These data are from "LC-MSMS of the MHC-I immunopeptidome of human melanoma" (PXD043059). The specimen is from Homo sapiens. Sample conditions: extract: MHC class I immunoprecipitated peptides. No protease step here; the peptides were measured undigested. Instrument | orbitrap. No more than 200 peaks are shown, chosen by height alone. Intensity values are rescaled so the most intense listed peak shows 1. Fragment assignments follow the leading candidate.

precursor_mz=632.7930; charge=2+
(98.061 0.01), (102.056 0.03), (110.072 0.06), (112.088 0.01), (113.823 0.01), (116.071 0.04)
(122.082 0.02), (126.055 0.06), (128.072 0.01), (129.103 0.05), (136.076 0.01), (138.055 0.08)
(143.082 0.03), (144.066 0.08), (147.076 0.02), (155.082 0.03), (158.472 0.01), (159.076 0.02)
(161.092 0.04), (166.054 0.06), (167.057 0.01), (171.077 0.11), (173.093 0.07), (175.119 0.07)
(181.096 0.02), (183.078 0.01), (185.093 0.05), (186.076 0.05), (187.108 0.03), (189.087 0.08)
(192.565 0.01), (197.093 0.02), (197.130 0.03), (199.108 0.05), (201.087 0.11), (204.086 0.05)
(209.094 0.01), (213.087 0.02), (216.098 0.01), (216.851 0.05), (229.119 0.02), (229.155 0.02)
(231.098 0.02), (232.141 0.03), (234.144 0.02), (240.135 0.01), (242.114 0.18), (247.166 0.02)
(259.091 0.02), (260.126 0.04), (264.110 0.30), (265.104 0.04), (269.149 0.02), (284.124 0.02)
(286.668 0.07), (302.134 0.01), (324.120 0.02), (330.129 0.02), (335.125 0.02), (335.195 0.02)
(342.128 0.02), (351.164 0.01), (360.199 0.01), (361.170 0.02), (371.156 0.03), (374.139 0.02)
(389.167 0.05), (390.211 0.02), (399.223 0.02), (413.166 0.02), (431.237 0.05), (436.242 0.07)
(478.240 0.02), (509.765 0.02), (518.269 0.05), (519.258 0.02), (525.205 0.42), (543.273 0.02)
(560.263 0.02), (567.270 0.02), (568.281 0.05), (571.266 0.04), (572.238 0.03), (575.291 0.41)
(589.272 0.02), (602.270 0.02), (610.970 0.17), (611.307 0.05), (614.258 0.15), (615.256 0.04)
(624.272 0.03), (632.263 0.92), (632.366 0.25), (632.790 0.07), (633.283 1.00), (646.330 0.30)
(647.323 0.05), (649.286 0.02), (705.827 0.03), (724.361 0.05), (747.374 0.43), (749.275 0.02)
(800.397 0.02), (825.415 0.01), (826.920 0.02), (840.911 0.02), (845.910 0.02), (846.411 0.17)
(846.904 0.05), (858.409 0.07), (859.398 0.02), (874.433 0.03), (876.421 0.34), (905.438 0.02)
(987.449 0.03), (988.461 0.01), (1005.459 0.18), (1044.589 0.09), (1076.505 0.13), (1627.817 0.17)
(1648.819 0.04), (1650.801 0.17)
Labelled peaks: y1 +R 175.119 | y2 +G 232.141 | y3 +Q 360.199 | y4 +A 431.237 | y5 +S 518.269 | y6 +G 575.291 | y7 +A 646.330 | y8 +T 747.374 | y9 +E 876.421 | y10 +E 1005.459 | y11 +A 1076.505 | y12++ +T 589.272 | b2 +ST 189.087 | b3 +A 260.126 | b4 +E 389.167 | y9-H2O 858.409 | y9-NH3 859.398 | y10-H2O 987.449 | b2-H2O 171.077 | b3-H2O 242.114 | b4-H2O 371.156 | a2 161.092 | a4 361.170 | precursor-NH3++ 624.272 | precursor++ 632.790 | int TA-H2O 155.082 | int SA 159.076 | int TA 173.093 | int AE-H2O 183.078 | int AE 201.087 | int ET-H2O 213.087 | int AGS 216.098 | int ET 231.098 | int EE 259.091 | int TAE-H2O 284.124 | int TAE 302.134 | int AEE 330.129 | immonium E 102.056 | immonium R-NH3 112.088 | y10-H2O isotope 988.461
Candidates, best first:
#1 STAEETAGSAQGR, probability 99%
Formula: C48H81N17O23; Theoretical neutral mass: 1263.5691 Da; Intensity explained: 35%; Bond coverage: 12 of 12; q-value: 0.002; From protein: Laminin subunit beta-2 (LAMB2, P55268); Species: Homo sapiens; Order not shown by the fragments: none